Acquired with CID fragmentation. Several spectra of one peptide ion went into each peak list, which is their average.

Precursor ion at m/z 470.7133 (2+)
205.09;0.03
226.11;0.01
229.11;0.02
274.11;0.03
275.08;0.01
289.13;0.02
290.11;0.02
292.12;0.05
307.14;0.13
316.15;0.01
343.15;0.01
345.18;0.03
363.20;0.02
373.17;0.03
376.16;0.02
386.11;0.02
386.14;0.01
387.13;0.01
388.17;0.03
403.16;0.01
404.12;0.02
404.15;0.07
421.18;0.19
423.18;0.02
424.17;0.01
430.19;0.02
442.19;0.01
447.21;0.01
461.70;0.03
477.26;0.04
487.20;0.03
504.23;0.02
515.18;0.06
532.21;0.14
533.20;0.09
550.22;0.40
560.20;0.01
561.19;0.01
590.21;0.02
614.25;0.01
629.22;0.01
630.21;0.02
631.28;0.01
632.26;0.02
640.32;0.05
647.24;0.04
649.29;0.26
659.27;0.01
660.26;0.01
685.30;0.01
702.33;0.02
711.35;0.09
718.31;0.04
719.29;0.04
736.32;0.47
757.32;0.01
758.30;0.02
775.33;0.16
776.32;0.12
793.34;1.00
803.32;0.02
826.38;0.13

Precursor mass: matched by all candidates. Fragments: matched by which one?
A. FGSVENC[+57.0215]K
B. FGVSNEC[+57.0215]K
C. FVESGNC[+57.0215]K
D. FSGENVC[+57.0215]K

FGSVENC[+57.0215]K, candidate A. The number of matched b and y ions is 8 for A, 5 for B, 3 for C and 5 for D.

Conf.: 0.99
Matched peaks: y2 at 307.14; y3 at 421.18; y4 at 550.22; y5 at 649.29; y6 at 736.32; y7 at 793.34; b2 at 205.09; b3 at 292.12; y2-18 at 289.13; y2-17 at 290.11; y3-18 at 403.16; y3-17 at 404.15; y4-18 at 532.21; y4-17 at 533.20; y5-18 at 631.28; y5-17 at 632.26; y5-18^2 at 316.15; y6-18 at 718.31; y6-17 at 719.29; y7-18 at 775.33; y7-18^2 at 388.17; b3-18 at 274.11; parent-18^2 at 461.70; VE internal at 229.11; NC[+57.0215] internal at 275.08; VEN internal at 343.15; GSVE internal at 373.17; ENC[+57.0215]-18 internal at 386.11; ENC[+57.0215] internal at 404.12; SVEN internal at 430.19; y7-18+i at 776.32